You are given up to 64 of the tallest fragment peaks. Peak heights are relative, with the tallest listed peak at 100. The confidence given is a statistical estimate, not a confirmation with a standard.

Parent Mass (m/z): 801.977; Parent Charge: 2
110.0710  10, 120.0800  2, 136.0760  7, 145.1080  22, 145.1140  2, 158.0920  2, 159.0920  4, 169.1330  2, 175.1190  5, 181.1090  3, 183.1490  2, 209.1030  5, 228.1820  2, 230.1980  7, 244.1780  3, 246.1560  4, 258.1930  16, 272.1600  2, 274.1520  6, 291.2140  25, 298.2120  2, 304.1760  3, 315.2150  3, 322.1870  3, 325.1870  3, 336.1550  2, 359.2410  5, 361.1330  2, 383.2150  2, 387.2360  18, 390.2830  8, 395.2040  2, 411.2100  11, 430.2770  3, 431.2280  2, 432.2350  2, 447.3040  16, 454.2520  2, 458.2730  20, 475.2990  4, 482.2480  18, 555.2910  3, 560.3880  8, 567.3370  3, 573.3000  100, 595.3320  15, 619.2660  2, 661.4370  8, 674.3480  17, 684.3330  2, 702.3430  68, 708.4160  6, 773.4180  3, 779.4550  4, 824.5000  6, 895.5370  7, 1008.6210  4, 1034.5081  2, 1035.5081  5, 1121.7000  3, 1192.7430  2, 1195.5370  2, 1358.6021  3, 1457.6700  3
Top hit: [iTRAQ4plex]-EHALLAYTLGVK[iTRAQ4plex] (almost certain, 99%)
Molecular formula: C69[13C]6H123N17[15N]2O19
Theoretical neutral mass: 1601.9385 Da
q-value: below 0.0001
Labelled peaks: imm H (110.07); imm Y (136.08); tag ion (145.11); a1 (246.16); int. TLG (272.16); b1 (274.15); y1 (291.21); int. ALL (298.21); int. HAL (322.19); int. AYT (336.16); a2 (383.22); y2 (390.28); b2 (411.21); y3-NH3 (430.28); y3 (447.30); a3 (454.25); b3 (482.25); y4 (560.39); a4 (567.34); b4 (595.33); y5 (661.44); b5 (708.42); b6 (779.46); y6 (824.50); y7 (895.54); y8 (1008.62); y9 (1121.70); y10 (1192.74)

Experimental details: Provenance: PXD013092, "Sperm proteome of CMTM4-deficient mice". Organism of origin: Mus musculus. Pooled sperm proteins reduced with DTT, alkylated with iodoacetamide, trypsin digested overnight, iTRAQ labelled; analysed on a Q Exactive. Sample details: material: sperm; itraq mix: Cmtm4 knockout and wild type. Digestion enzyme: trypsin. Run on Q Exactive.